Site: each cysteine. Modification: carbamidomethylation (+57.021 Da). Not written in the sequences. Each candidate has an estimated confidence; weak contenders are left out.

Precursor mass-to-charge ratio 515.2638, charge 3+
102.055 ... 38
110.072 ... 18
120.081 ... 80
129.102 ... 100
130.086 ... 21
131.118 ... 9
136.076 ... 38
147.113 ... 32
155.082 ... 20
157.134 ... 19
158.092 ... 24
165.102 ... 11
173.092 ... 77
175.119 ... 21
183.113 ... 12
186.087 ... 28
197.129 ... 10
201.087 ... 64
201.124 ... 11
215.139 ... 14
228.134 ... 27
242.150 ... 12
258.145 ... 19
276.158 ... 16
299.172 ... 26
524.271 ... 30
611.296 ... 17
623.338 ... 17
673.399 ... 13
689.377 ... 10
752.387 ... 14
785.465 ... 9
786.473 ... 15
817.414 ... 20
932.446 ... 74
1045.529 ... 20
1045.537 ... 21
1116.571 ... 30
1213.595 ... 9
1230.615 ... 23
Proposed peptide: AEINAIDGHVTFEK
ID confidence: 99%
Modifications: none
Formula: C68H106N18O23
Backbone bonds with an ion: 10 of 13
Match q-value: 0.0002
Order taken from the database: A1-E2, G8-H9, T11-F12
Peak annotations: 102.055 is imm. E, 110.072 is imm. H, 120.081 is imm. F, 129.102 is y1-H2O+, 130.086 is y1-NH3+, 147.113 is y1+, 158.092 is int(NA-CO), 173.092 is a2+, 183.113 is int(VT-H2O), 186.087 is int(NA), 201.087 is b2+, 201.124 is int(VT), 228.134 is int(IN), 258.145 is y2-H2O+, 276.158 is y2+, 299.172 is int(INA), 524.271 is y4+, 623.338 is y5+, 817.414 is y7+, 932.446 is y8+, 1045.529 is y9+, 1116.571 is y10+, 1213.595 is y11-NH3+, 1230.615 is y11+

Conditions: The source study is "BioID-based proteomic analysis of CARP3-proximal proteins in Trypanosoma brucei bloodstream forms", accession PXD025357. Organism of origin: Trypanosoma brucei. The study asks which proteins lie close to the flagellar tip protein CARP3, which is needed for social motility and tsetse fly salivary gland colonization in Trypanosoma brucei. Experimental condition: material: cells; time: bloodstream form. Peptides were generated by digestion with trypsin. These spectra were measured on Q Exactive. The software merged each recognised isotope cluster into one peak at charge 1.